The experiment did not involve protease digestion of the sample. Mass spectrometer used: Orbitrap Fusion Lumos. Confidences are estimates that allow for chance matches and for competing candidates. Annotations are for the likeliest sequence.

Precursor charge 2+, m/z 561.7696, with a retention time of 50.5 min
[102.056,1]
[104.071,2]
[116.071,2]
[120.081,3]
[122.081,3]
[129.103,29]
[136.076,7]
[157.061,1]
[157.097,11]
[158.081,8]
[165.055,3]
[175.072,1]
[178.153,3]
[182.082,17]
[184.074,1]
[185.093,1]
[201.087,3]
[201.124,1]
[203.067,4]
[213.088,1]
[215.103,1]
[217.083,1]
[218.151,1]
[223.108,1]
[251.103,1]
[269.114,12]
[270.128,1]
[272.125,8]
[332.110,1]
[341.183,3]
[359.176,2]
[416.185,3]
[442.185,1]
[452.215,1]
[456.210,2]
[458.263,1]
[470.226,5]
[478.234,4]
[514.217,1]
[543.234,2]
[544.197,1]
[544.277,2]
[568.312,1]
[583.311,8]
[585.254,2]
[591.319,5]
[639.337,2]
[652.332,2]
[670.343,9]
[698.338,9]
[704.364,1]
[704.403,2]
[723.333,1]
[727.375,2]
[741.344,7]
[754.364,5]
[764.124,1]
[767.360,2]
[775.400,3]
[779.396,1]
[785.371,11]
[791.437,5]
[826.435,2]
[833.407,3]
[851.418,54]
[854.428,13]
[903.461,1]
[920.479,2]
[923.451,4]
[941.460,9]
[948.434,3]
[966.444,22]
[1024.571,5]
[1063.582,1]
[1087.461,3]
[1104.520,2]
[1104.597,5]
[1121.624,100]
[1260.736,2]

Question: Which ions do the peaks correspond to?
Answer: 182.082 (y1), 269.114 (y2), 639.337 (y5), 754.364 (y6), 851.418 (y7), 966.444 (y8), 157.097 (b2), 272.125 (b3), 741.344 (b7), 854.428 (b8), 941.460 (b9), 251.103 (y2-H2O), 833.407 (y7-H2O), 948.434 (y8-H2O), 723.333 (b7-H2O), 923.451 (b9-H2O), 129.103 (a2), 826.435 (a8), 185.093 (internal DP-CO), 201.124 (internal LS), 213.088 (internal DP), 215.103 (internal VD), 341.183 (internal PDK), 456.210 (internal DPDK), 458.263 (internal KELS), 470.226 (internal PDKE), 583.311 (internal PDKEL), 670.343 (internal PDKELS), 102.056 (E immonium), 136.076 (Y immonium)

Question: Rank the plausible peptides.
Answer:
1) GVDPDKELSY, confident

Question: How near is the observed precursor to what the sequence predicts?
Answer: The expected m/z is 561.7693, making the error +0.5 ppm.